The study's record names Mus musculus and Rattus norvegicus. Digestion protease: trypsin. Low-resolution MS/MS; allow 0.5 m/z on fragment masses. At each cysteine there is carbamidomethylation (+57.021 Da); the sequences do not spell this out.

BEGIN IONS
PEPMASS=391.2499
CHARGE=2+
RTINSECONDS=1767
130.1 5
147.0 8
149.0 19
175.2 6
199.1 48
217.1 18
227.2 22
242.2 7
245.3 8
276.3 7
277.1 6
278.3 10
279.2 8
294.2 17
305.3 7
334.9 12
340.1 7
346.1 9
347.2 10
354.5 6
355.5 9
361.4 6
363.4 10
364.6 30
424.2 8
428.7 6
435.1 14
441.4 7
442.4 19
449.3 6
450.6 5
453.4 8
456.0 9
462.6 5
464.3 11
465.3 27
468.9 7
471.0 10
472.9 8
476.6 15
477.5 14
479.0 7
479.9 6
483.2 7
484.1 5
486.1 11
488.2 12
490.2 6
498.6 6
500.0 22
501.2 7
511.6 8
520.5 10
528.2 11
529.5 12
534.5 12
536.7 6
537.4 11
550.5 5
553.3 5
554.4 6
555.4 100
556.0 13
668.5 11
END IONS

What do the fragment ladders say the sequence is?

The precursor ion at m/z 391.2499 carries charge 2+, so its neutral mass is 780.485 Da.

Here is the y series, read from the C-terminus and starting from water plus a proton (19.018):
y? 305.3: +286.3 = a stretch that the mass alone does not identify
y? 442.4: +137.1 = H
y? 555.4: +113.0 = L/I
y? 668.5: +113.1 = L/I
Last y ion to whole peptide (MH+): 113.0 = L/I

In the b series, reading runs from the N-terminus and begins at a proton (1.007):
b2 227.2: +226.2 = a gap consistent with E + P, or L/I + L/I
b? 534.5: +307.3 = a gap consistent with C(+57.02) + F, or C(+57.02) + M(+15.99)
Step from the final b ion to the whole peptide (MH+ - H2O): 229.0 = a gap consistent with D + N, or K/Q + T

Given the precursor mass, the b ion at 534.5 and the y ion at 305.3 break bonds that are 57.3 apart: G

Together the steps give LLLHG{229.0}, with each open stretch written as its mass. Read L as L or I.

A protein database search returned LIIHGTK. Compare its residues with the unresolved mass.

Gap 229.0 -> TK (229.143)
Whole peptide: calculated 780.486 Da, measured 780.485.

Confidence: 0.99
Annotation:
y5: 555.4
a2: 199.1
b2: 227.2
y4: 442.4
y6²⁺: 334.9
b5: 534.5
y5-H2O: 537.4
y6: 668.5
y5²⁺: 278.3
y3: 305.3